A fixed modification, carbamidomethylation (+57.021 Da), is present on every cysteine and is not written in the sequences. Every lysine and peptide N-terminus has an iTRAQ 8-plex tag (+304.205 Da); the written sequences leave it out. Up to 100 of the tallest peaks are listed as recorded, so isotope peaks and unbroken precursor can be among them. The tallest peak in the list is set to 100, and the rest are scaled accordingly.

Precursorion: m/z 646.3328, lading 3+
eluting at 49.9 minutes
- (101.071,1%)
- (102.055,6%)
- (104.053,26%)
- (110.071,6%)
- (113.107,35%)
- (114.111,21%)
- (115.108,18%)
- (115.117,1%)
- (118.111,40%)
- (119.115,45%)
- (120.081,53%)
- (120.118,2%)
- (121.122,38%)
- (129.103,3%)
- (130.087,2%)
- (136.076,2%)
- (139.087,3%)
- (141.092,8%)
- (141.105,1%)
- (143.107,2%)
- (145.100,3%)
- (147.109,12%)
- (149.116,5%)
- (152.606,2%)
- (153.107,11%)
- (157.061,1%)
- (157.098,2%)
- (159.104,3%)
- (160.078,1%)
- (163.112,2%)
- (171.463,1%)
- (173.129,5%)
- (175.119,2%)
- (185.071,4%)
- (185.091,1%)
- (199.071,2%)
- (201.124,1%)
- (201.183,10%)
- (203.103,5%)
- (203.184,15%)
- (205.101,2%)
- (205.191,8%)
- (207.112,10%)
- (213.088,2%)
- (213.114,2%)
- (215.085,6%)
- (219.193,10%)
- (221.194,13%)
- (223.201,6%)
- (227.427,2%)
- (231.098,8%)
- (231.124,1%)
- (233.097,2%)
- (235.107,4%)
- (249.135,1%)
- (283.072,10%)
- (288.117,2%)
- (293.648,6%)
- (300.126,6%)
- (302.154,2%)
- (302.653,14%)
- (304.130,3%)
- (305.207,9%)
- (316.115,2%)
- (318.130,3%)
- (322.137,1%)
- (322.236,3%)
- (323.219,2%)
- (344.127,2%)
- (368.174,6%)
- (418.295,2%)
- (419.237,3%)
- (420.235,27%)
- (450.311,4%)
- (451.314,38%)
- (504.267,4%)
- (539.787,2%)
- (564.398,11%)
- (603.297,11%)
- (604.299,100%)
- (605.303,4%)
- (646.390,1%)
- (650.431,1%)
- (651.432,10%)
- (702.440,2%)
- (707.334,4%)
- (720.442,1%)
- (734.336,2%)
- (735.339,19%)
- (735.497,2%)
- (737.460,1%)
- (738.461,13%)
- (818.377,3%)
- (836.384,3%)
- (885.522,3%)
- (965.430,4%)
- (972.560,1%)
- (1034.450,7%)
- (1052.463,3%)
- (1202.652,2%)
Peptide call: D(-h2o)W(ox)MTESFSSLK
Est. probability: 85%
PTMs: dehydration on D1 and oxidation on W2; Calculated monoisotopic mass: 1935.9862 Da; Matched intensity: 59%; Backbone bonds with an ion: 9 of 10
Peak annotations: 102.055 (E immonium); 104.053 (M immonium); 113.107 (reporter); 114.111 (reporter); 115.108 (reporter); 115.117 (reporter); 118.111 (reporter); 119.115 (reporter); 120.118 (reporter); 121.122 (reporter); 173.129 (internal-SL-CO); 201.124 (internal-SL); 203.103 (internal-TE-CO); 207.112 (internal-SF-CO); 213.088 (internal-TE-H2O); 231.098 (internal-TE); 235.107 (internal-SF); 304.130 (internal-SFS-H2O); 318.130 (internal-TES); 322.137 (internal-SFS); 451.314 (y1); 564.398 (y2); 604.299 (b2); 605.303 (b2+i); 651.432 (y3); 720.442 (y4-H2O); 735.339 (b3); 738.461 (y4); 818.377 (b4-H2O); 836.384 (b4); 885.522 (y5); 965.430 (b5); 972.560 (y6); 1034.450 (b6-H2O); 1052.463 (b6); 1202.652 (y8)

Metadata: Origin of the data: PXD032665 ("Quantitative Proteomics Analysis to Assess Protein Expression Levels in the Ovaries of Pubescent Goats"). Source organism: Capra hircus. Recorded for this sample: strain: Anhui white goat; material: ovary; itraq mix: prepubertal and pubertal ovaries. Protein cleavage by trypsin. The mass spectrometer used for acquisition was Q Exactive HF.